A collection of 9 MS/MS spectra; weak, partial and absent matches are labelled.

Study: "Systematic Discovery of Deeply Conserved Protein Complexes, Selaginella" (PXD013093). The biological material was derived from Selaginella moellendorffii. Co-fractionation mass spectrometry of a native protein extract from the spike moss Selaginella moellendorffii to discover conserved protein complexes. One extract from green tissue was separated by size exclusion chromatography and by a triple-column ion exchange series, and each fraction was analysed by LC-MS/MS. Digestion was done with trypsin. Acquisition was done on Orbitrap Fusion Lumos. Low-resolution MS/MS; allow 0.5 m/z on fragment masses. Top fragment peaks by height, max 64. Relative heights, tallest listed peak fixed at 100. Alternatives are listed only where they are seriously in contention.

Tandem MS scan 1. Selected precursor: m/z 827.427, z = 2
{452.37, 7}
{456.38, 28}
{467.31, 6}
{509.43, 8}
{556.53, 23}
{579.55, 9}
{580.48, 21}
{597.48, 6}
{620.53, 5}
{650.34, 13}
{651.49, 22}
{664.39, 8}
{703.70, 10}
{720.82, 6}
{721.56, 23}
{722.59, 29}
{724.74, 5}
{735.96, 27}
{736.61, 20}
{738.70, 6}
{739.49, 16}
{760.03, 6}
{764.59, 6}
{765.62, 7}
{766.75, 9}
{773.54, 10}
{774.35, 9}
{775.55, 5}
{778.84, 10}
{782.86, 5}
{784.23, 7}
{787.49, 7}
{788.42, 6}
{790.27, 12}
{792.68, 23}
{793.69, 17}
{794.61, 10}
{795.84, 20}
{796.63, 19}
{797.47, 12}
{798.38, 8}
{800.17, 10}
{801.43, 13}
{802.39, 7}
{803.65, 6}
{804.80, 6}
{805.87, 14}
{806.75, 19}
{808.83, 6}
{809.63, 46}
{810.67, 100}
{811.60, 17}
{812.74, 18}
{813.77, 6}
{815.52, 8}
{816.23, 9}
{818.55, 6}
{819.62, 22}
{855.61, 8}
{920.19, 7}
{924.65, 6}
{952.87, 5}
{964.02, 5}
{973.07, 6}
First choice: none found

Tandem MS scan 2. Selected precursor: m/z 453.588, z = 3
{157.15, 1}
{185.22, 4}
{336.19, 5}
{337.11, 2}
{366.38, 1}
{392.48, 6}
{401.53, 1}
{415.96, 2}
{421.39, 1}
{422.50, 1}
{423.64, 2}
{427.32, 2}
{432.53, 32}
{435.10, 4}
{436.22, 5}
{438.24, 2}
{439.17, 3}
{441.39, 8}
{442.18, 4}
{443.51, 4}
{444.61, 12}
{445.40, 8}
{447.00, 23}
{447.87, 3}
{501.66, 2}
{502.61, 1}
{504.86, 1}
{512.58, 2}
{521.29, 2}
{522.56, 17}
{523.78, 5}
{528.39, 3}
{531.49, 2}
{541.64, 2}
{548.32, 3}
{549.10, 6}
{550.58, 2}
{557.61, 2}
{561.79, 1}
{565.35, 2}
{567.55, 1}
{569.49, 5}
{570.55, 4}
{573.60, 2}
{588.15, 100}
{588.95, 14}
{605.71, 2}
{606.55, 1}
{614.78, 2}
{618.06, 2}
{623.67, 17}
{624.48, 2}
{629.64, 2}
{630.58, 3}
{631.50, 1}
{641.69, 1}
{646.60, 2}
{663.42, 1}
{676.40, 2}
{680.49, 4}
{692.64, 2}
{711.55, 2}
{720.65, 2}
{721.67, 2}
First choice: unknown

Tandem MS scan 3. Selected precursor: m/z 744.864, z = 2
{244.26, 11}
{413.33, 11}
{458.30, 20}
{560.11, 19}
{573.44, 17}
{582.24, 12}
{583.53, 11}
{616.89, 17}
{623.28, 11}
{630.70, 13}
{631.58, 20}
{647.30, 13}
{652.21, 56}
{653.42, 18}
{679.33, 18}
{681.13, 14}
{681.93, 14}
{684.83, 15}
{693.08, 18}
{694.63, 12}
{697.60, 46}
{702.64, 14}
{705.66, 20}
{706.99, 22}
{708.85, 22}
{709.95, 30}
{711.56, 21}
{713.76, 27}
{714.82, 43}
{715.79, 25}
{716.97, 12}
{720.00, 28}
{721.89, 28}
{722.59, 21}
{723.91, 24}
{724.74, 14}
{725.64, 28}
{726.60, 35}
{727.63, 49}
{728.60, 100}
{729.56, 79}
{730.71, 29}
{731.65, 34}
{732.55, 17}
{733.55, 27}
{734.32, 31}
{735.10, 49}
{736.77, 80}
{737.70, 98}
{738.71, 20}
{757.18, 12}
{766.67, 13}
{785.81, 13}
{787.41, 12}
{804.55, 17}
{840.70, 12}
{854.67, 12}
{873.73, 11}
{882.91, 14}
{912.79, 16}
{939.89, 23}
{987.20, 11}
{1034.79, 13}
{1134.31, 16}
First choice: unknown

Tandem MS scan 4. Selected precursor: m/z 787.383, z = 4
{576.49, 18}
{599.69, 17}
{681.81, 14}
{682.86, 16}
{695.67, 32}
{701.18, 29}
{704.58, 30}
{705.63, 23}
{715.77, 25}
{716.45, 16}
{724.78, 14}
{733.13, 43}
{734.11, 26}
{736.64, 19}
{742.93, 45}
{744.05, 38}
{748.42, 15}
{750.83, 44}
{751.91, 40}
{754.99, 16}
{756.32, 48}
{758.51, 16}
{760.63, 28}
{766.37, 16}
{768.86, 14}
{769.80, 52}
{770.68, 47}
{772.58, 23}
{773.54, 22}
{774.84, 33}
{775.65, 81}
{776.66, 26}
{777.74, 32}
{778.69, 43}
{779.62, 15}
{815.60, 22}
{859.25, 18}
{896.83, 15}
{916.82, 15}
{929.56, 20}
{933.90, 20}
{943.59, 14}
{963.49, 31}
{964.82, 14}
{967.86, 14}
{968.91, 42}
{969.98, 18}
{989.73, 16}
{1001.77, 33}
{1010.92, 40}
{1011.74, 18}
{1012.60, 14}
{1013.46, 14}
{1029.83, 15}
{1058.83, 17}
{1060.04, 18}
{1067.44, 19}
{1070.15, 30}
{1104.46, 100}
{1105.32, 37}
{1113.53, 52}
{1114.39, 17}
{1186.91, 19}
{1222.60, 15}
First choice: FANSGHTTLVVSTDPAHSLSDSFAQDLSGGK
How sure: probable, 90%
Elemental formula: C135H208N38O49 | Residues whose order the peaks leave open: F1-T8, S12-T13, D14-A16, H17-L19, S20-F23, A24-Q25, D26-K31
Interpreted peaks: 968.91 (b19^2), 1010.92 (y20^2), 774.84 (y15^2), 777.74 (y23^3), 929.56 (b9), 1186.91 (b23^2), 576.49 (y6), 1060.04 (y21^2), 916.82 (y18^2)

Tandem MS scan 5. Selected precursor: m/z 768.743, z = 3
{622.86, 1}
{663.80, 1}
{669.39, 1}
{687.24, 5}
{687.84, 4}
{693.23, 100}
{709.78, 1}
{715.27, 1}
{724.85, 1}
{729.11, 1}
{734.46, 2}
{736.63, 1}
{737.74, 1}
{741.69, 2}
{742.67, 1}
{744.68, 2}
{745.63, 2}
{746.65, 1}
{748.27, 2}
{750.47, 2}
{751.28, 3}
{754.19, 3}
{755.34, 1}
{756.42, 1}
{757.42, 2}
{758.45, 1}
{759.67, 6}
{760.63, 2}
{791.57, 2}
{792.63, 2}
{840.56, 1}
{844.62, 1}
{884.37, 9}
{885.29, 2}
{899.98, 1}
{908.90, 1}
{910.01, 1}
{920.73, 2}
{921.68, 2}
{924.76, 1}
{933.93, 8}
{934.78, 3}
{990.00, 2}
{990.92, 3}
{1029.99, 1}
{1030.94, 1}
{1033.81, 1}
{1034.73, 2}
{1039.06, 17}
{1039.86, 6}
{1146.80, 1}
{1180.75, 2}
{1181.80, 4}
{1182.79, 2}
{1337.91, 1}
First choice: DIPIVSNQVQHSLVDMRPQK
How sure: favoured, 75%
Interpreted peaks: 884.37 (y15^2), 933.93 (y16^2)

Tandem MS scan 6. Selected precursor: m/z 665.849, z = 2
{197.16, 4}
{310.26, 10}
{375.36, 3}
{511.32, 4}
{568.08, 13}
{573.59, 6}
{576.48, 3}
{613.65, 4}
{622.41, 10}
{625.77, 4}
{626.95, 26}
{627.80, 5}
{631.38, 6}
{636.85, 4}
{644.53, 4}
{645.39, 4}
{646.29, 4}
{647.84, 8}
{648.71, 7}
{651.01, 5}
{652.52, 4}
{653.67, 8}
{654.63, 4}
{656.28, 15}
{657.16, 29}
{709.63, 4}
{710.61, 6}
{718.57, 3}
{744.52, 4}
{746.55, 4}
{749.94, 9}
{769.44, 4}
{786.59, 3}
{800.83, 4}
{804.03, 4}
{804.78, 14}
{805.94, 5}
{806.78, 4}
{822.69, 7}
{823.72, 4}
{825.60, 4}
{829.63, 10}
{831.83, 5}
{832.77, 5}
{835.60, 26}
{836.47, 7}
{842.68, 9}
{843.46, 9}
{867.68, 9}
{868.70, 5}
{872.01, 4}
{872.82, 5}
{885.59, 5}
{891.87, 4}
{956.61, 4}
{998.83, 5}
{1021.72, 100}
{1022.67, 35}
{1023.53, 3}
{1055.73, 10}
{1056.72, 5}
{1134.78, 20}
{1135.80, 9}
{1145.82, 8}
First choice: unassigned

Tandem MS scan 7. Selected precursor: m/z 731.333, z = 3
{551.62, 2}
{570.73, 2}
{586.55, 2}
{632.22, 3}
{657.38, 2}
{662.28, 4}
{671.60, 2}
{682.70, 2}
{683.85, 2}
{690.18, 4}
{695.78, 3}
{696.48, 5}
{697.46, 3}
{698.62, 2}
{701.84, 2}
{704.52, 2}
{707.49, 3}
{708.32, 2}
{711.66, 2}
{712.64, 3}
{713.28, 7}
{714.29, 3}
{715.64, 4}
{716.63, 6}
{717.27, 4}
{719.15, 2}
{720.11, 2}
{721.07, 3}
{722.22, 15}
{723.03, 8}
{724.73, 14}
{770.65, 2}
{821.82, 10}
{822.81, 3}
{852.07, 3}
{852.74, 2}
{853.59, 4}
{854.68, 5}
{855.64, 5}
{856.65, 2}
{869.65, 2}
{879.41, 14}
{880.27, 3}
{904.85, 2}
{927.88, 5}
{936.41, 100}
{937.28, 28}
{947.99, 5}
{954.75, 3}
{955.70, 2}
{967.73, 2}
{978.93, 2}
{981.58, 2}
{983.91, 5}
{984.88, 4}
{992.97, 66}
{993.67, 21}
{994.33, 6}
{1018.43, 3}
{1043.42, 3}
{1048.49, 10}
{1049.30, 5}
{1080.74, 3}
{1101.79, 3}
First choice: unassigned

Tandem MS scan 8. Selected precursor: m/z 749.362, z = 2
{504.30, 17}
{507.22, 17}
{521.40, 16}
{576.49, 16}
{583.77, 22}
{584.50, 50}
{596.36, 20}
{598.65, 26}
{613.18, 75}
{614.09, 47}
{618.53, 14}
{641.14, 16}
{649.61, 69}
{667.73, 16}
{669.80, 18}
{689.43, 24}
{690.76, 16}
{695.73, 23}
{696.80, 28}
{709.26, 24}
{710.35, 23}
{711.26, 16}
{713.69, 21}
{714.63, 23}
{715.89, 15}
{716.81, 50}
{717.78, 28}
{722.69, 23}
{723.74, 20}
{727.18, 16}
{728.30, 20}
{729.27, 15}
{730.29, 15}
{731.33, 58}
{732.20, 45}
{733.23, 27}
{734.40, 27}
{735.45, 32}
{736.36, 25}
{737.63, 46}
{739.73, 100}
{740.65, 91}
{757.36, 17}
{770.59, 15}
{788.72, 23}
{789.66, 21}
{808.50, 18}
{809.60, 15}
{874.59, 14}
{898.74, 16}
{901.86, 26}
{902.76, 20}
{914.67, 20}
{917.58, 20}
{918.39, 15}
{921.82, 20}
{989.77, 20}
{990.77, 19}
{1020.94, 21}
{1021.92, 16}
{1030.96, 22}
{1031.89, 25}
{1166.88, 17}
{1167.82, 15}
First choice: TVMGPNQWPENPK
How sure: uncertain, 60%
Interpreted peaks: 649.61 (y11^2), 584.50 (y5), 728.30 (b7)

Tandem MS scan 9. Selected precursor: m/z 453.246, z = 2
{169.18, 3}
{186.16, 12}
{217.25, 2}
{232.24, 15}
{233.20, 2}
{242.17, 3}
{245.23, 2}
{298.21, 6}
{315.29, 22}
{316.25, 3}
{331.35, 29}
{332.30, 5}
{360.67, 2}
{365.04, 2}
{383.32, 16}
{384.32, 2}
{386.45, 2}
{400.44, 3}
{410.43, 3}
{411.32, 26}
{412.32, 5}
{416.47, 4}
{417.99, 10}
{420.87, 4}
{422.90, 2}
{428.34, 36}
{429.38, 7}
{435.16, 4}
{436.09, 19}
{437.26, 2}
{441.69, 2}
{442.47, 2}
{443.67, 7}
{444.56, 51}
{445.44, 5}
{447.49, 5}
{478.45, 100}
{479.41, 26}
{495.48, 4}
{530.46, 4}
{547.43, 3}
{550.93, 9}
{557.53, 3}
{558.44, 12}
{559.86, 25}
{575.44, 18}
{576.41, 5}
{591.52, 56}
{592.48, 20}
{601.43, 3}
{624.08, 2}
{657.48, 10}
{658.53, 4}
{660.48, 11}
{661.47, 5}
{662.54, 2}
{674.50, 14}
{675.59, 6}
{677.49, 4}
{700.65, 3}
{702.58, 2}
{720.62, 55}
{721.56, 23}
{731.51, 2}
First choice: no peptide assigned